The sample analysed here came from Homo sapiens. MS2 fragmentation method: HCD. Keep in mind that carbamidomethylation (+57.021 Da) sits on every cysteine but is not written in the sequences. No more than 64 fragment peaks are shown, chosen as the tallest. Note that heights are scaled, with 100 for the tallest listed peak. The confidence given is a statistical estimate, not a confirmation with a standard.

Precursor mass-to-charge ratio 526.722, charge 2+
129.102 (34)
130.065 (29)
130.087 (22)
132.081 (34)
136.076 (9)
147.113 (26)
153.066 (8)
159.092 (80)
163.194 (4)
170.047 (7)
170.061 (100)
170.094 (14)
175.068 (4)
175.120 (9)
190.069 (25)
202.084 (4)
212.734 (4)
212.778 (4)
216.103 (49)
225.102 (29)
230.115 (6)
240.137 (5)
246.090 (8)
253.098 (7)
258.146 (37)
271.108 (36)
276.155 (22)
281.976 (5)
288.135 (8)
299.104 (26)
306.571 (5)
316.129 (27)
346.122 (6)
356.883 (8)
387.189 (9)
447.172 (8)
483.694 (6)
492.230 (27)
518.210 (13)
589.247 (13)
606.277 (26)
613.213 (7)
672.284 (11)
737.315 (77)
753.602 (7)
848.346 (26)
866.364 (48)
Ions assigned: 147.113 y1; 276.155 y2; 492.230 y4; 606.277 y5; 737.315 y6; 866.364 y7; 316.129 b2; 447.172 b3; 129.102 y1-18; 130.087 y1-17; 258.146 y2-18; 387.189 y3-18; 589.247 y5-17; 848.346 y7-18; 288.135 a2; 518.210 prec-17(2+); 202.084 NS internal; 246.090 MN internal; 346.122 SEE internal; 159.092 immonium W
Suggested sequence: WEMNSEEK
Chance of being right: 0.99
Other contenders: n/a
Calculated mass: 1051.4281 Da
From protein: Peptidyl-prolyl cis-trans isomerase FKBP4 (FKBP4, Q02790)
Organism: Homo sapiens
Observed mass: 1051.429 Da
Stretches of unproven order: S5-E6